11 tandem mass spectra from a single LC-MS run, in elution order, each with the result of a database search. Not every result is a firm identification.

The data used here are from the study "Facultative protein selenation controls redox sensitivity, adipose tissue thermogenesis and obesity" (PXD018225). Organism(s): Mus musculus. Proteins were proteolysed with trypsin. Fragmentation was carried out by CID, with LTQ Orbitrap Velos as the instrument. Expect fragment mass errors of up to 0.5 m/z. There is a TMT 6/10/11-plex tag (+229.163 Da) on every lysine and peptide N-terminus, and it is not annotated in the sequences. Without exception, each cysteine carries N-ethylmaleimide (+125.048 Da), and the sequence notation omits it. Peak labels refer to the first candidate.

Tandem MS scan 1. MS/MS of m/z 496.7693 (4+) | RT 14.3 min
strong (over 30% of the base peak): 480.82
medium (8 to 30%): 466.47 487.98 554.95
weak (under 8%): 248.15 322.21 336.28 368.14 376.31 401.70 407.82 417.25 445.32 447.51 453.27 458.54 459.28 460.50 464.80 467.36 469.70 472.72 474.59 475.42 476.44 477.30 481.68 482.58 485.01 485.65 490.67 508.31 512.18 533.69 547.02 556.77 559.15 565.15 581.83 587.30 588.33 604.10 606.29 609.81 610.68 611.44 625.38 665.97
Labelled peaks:
322.21  y2
588.33  y4
587.30  b3
466.47  b8³⁺
554.95  b10³⁺
Peptide: DLEAKPHM(ox)HEFR (0.99)
Error: +4.0 ppm
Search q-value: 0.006

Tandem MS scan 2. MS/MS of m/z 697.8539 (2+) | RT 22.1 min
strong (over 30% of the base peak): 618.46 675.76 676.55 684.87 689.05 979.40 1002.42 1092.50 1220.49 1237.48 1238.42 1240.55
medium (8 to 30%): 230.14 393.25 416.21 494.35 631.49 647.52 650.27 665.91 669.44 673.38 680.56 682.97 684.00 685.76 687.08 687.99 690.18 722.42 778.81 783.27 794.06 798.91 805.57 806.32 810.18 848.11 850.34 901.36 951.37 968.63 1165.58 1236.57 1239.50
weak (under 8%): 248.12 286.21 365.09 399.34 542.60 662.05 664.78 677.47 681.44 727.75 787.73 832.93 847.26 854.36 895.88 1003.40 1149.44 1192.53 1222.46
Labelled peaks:
416.21  y3
673.38  y5
901.36  y6
1002.42  y7
393.25  b1
494.35  b2
722.42  b3
850.34  b4
979.40  b5
1092.50  b6
1220.49  b7
286.21  y2-NH3
399.34  y3-NH3
365.09  a1
951.37  a5
1192.53  a7
689.05  precursor-H2O²⁺
1003.40  y7+i
Peptide: YTCQELQR (0.99)
Error: +5.0 ppm
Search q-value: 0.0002

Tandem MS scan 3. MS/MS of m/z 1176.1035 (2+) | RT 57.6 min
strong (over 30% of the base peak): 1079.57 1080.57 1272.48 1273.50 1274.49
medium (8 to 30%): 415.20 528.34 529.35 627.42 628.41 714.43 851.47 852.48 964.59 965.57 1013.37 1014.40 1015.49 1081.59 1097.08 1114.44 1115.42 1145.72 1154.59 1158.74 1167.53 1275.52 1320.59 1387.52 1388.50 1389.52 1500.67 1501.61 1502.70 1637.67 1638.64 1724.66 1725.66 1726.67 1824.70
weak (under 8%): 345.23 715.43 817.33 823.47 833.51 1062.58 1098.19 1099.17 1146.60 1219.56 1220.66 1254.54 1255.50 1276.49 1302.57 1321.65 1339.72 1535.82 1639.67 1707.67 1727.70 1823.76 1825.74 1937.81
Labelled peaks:
345.23  y3
817.33  y6
1013.37  y8
1114.44  y9
1272.48  y11
1387.52  y12
1500.67  y13
1637.67  y14
1724.66  y15
1823.76  y16
415.20  b2
528.34  b3
627.42  b4
714.43  b5
851.47  b6
964.59  b7
1079.57  b8
1254.54  y11-H2O
1255.50  y11-NH3
1707.67  y15-NH3
833.51  b6-H2O
1062.58  b8-NH3
1219.56  b10-H2O
1320.59  b11-H2O
823.47  a6
529.35  b3+i
628.41  b4+i
715.43  b5+i
965.57  b7+i
1080.57  b8+i
1115.42  y9+i
1273.50  y11+i
Peptide: NALVSHLDGTTPVCEDIGR (0.99)
Error: +5.7 ppm
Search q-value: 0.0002

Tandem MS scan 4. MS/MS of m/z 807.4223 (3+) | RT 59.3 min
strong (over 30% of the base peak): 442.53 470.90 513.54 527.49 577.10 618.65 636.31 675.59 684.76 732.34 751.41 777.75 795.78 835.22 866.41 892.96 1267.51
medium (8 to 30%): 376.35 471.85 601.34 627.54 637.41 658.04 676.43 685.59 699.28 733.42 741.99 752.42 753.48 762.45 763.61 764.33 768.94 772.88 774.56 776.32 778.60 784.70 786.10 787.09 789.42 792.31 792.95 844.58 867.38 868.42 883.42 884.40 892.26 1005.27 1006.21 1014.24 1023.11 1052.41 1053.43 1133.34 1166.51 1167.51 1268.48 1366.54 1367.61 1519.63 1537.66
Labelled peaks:
636.31  y3
751.41  y4
866.41  y5
1052.41  y6
1166.51  y7
1267.51  y8
776.32  y11²⁺
844.58  y12²⁺
1014.24  y15²⁺
732.34  b4
577.10  b8²⁺
627.54  b9²⁺
684.76  b10²⁺
777.75  b11²⁺
835.22  b12²⁺
892.26  b13²⁺
883.42  b13-H2O²⁺
376.35  y1 or y4²⁺
637.41  y3+i
733.42  b4+i
752.42  y4+i
867.38  y5+i
1268.48  y8+i
Peptide: YPIEHGIITNWDDMEK via the M+1 peak (0.90)

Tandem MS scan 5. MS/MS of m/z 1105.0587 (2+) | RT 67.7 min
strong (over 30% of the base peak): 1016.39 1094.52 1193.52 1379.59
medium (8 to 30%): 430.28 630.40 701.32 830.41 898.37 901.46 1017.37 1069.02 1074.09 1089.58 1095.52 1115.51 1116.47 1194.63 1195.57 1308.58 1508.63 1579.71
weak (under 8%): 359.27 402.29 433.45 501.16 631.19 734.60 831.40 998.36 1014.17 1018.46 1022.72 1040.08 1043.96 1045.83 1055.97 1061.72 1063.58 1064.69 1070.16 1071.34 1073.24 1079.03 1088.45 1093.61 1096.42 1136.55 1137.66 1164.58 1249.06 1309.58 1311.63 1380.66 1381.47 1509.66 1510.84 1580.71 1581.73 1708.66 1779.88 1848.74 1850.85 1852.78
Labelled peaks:
898.37  y7
1094.52  y9
1193.52  y10
1308.58  y11
1379.59  y12
1508.63  y13
1579.71  y14
1708.66  y15
1779.88  y16
1850.85  y17
359.27  b1
430.28  b2
501.16  b3
630.40  b4
701.32  b5
830.41  b6
901.46  b7
1016.39  b8
1115.51  b9
1311.63  b11
1848.74  b15
998.36  b8-H2O
402.29  a2
831.40  b6+i
1017.37  b8+i
1095.52  y9+i
1116.47  b9+i
1194.63  y10+i
1309.58  y11+i
1380.66  y12+i
1509.66  y13+i
1580.71  y14+i
Peptide: EAAEAEADVPVFQYVGER (0.99)
Error: +5.7 ppm
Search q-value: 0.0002

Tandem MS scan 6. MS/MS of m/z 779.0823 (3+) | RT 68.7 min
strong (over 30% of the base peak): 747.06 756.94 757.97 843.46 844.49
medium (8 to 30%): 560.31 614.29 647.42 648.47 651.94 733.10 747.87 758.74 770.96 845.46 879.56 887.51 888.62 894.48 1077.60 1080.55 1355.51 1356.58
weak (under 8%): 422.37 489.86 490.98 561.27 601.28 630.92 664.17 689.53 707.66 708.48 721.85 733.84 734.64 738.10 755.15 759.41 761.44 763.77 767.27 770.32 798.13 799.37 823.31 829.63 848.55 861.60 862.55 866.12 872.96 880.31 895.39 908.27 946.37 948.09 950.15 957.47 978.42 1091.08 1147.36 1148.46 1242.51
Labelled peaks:
560.31  y3
647.42  y4
843.46  y6
861.60  y12²⁺
614.29  b4
1242.51  b8
1355.51  b9
747.06  b10²⁺
888.62  b13²⁺
879.56  b13-H2O²⁺
561.27  y3+i
Peptide: LVGDACTCLHPVSPSK (0.90)
Error: +5.7 ppm
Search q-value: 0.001

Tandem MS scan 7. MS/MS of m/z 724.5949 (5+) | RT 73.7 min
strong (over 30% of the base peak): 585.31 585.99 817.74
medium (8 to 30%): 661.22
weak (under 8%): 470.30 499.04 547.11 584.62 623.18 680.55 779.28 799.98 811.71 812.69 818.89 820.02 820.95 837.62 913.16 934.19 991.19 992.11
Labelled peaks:
820.02  y12²⁺
991.19  b15²⁺
661.22  b15³⁺
779.28  b19³⁺
817.74  b20³⁺
585.31  y13³⁺ or y7²⁺
Peptide: IPEQSVLLLHACAHNPTGVDPRPEQWK (0.90)
Error: +5.5 ppm
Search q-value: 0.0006

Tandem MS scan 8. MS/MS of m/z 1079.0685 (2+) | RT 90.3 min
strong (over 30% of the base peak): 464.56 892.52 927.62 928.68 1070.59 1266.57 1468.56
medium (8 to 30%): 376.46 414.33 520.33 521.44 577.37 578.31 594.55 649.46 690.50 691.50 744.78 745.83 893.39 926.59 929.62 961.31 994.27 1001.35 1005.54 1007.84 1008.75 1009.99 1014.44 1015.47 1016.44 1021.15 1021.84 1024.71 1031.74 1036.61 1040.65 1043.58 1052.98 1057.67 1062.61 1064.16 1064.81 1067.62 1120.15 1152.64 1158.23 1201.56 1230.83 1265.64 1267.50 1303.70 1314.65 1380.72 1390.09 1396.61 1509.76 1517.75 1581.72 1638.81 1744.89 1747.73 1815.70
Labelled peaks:
520.33  y3
649.46  y4
1005.54  y7
1265.64  y9
1380.72  y10
414.33  b2
577.37  b3
690.50  b4
892.52  b6
1152.64  b8
1266.57  b9
893.39  b6+i
1267.50  b9+i
Peptide: LAYLSDEMNEIESGK (0.99)
Error: +6.8 ppm
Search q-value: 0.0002

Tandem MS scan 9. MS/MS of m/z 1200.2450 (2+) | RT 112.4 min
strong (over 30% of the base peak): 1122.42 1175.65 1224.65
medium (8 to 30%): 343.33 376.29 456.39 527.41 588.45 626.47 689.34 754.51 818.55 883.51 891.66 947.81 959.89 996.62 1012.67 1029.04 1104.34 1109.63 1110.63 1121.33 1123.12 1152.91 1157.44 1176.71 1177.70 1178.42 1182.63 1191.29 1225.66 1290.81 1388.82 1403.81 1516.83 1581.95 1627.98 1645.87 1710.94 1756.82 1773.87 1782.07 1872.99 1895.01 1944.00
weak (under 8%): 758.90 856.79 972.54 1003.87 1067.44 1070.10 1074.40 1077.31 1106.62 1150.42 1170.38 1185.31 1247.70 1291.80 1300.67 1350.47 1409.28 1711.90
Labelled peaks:
376.29  y1
689.34  y4
818.55  y5
1175.65  y6
1290.81  y7
1403.81  y8
1516.83  y9
758.90  y9²⁺
1645.87  y10
1773.87  y11
1872.99  y12
1944.00  y13
972.54  y13²⁺
1029.04  y14²⁺
343.33  b1
456.39  b2
527.41  b3
626.47  b4
754.51  b5
883.51  b6
996.62  b7
1109.63  b8
1224.65  b9
1581.95  b10
1710.94  b11
1782.07  b12
891.66  b12²⁺
1895.01  b13
1012.67  b14²⁺
1627.98  y10-H2O
1191.29  precursor-H2O²⁺
1110.63  b8+i
1176.71  y6+i
1225.66  b9+i
1291.80  y7+i
1711.90  b11+i
Peptide: LLAVQELLDKEALEK (0.99)
Error: +4.1 ppm
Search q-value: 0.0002

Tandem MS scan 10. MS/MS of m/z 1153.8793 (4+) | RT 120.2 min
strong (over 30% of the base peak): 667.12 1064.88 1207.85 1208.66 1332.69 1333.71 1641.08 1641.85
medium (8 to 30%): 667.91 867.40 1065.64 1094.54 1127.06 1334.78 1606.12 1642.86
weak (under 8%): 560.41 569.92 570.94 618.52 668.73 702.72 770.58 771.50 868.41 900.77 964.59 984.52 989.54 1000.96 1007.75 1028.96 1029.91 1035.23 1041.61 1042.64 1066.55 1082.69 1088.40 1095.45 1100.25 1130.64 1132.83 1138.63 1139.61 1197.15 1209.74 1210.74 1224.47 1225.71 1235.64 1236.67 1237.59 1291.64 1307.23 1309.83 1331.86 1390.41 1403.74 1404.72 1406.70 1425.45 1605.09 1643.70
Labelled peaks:
560.41  y3
770.58  y5
1041.61  y8
1138.63  y9
569.92  y9²⁺
1235.64  y10
618.52  y10²⁺
1332.69  y11
667.12  y11²⁺
1403.74  y12
1100.25  y21²⁺
1207.85  b17²⁺
1425.45  b22²⁺
1641.08  b27²⁺
771.50  y5+i
1042.64  y8+i
1139.61  y9+i
1236.67  y10+i
1333.71  y11+i
1404.72  y12+i
Peptide: QAFTPSSTMMEVFLQEKPPAVATSTAAPPPPSSPLPSK (0.60)

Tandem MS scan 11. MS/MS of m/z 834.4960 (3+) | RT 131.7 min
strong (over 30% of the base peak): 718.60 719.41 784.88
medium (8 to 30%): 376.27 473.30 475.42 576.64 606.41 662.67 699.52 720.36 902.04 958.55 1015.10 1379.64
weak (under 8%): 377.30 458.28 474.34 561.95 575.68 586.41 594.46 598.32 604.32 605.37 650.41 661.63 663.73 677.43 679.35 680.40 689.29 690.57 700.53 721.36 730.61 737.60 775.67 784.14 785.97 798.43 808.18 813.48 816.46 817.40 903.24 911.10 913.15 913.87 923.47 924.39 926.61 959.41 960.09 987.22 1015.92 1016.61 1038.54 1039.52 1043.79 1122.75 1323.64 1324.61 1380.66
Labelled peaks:
376.27  y1
473.30  y2
586.41  y3
699.52  y4
926.61  y6
1122.75  y8
561.95  y8²⁺
458.28  b2
1379.64  b10
902.04  b14²⁺
958.55  b15²⁺
1015.10  b16²⁺
650.41  b4-H2O
377.30  y1+i
474.34  y2+i
700.53  y4+i
1380.66  b10+i
Peptide: DIPLNQGCLAPVQVIIPK (0.90)
Error: +6.7 ppm
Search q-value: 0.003